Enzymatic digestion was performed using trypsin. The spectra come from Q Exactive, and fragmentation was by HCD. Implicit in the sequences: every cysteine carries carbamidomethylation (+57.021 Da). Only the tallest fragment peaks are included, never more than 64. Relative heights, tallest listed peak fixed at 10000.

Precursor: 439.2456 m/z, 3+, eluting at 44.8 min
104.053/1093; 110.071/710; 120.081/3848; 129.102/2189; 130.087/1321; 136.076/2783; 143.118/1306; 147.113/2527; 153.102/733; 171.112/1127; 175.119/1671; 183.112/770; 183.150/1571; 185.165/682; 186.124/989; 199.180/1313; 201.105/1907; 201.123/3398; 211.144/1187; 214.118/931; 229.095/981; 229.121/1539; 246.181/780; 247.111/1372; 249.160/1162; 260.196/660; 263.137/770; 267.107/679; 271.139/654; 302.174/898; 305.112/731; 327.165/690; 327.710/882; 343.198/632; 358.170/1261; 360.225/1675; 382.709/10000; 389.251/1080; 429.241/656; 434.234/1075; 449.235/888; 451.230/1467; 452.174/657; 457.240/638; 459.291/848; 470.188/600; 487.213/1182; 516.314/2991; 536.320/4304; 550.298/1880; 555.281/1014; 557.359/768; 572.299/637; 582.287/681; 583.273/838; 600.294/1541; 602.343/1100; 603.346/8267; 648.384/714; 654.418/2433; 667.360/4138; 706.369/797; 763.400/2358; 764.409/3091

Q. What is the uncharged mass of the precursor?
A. The m/z less the proton mass (1.00728), all multiplied by 3, is 1314.715 Da.

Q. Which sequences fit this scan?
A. IDLSNGLSGVNVK
Probability correct: 99%
Alternatives: none

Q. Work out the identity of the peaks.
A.
y_1-H2O: 129.102
y_1-NH3: 130.087
y_1: 147.113
a_2: 201.123
b_2: 229.121
y_2: 246.181
internal GVN: 271.139
y_6(2+): 302.174
y_3-NH3: 343.198
internal SGVN: 358.170
y_3: 360.225
b_4: 429.241
y_4: 459.291
y_5: 516.314
a_6: 572.299
b_6-H2O: 582.287
b_6-NH3: 583.273
b_6: 600.294
y_6: 603.346
Further peaks fit a co-eluting peptide: LPMFLTR, charge 2, m/z 439.25; its peaks: y_1 175.119, b_2 211.144, y_3 389.251, y_4 536.320, y_5 667.360, y_6 764.409